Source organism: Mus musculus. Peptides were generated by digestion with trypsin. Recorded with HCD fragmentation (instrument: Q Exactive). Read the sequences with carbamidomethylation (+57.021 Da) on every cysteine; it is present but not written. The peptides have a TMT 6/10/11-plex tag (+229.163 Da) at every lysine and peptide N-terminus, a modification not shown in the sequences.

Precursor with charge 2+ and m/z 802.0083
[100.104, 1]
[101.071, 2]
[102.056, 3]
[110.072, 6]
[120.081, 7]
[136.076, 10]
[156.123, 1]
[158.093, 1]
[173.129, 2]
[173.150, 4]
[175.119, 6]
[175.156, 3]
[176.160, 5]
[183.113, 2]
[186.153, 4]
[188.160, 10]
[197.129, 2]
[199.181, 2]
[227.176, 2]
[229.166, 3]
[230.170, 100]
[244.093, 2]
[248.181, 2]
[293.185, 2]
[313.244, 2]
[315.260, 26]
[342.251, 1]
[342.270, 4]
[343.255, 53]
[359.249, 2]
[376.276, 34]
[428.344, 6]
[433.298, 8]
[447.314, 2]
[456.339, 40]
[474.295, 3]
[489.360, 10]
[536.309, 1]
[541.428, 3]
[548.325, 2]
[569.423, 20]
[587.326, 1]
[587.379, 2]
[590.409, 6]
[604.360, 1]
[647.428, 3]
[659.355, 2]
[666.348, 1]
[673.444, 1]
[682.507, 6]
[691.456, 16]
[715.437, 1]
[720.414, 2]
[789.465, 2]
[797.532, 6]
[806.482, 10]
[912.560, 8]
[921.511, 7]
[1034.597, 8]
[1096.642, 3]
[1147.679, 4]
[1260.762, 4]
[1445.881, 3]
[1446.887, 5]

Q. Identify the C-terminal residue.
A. Residue: lysine (K).

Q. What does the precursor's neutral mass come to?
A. 1602.002 Da, calculated as (m/z − 1.00728) × 2.

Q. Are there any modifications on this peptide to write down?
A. Negative.

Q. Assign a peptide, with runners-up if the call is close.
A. IIILDDTTLK
P(correct): 0.99

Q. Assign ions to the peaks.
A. 230.170 is intact tag; 343.255 is b1; 456.339 is b2; 376.276 is y1; 315.260 is a1; 569.423 is b3; 691.456 is y4; 489.360 is y2; 806.482 is y5; 912.560 is b6; 1034.597 is y7; 921.511 is y6; 797.532 is b5; 682.507 is b4; 428.344 is a2; 590.409 is y3; 1260.762 is y9; 1147.679 is y8; 541.428 is a3; 1096.642 is b8-H2O; 199.181 is int. II-CO; 359.249 is y1-NH3; 227.176 is int. II; 673.444 is y4-H2O

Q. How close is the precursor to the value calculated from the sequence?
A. Theory gives m/z 802.0078; the error is then +0.7 ppm.

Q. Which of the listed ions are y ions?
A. y1, y2, y3, y4, y5, y6, y7, y8 and y9.

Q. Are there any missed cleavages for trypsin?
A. No, none.